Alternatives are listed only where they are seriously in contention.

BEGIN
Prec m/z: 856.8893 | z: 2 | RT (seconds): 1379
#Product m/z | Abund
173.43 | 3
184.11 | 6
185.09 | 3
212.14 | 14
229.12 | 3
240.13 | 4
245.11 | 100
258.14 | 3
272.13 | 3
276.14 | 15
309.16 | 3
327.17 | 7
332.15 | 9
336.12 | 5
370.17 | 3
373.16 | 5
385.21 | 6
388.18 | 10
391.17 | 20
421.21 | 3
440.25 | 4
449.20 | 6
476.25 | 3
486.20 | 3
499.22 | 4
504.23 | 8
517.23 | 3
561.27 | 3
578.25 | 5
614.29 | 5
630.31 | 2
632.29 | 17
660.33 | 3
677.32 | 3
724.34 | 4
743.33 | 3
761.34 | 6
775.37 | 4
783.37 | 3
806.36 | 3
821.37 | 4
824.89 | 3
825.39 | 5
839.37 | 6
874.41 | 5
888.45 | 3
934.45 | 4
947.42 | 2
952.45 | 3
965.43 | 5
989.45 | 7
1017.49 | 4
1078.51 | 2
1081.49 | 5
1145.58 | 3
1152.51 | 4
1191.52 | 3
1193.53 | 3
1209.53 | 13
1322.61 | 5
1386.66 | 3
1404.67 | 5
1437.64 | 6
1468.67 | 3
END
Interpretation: M[+15.9949]KDLGYDLEKN[+0.9840]GSPE
Estimated confidence: 0.95
Monoisotopic mass: 1711.7611 Da
Precursor error: +1.7 ppm
Intensity explained: 78%
Bonds covered: 11 of 14
Taxon: Fusobacterium nucleatum
Identified fragments: 185.09 [internal-SP] | 212.14 [b2-CH4SO] | 229.12 [internal-DL] | 245.11 [y2] | 276.14 [b2] | 327.17 [b3-CH4SO] | 332.15 [y3] | 336.12 [internal-GYD] | 373.16 [b3-H2O] | 388.18 [internal-KN[+0.9840]GS] | 391.17 [b3] | 440.25 [b4-CH4SO] | 449.20 [internal-DLGY] | 561.27 [b5] | 614.29 [y6-H2O] | 632.29 [y6] | 724.34 [b6] | 743.33 [y7-H2O] | 761.34 [y7] | 775.37 [b7-CH4SO] | 783.37 [b14++] | 824.89 [precursor-CH4SO++] | 825.39 [precursor-CH4SO++ iso1] | 839.37 [b7] | 874.41 [y8] | 888.45 [b8-CH4SO] | 952.45 [b8] | 989.45 [y9] | 1017.49 [b9-CH4SO] | 1081.49 [b9] | 1145.58 [b10-CH4SO] | 1152.51 [y10] | 1191.52 [y11-H2O] | 1209.53 [y11] | 1322.61 [y12] | 1404.67 [b13-CH4SO] | 1437.64 [y13] | 1468.67 [b13]

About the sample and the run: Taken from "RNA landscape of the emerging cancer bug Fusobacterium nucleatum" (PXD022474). The sample material stems from Fusobacterium nucleatum subsp. nucleatum ATCC 23726. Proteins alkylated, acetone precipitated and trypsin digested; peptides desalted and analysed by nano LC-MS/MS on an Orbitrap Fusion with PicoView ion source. Sample details: strain: ATCC 23726. Digestion: trypsin. The instrument was Orbitrap Fusion, and the fragmentation method was HCD.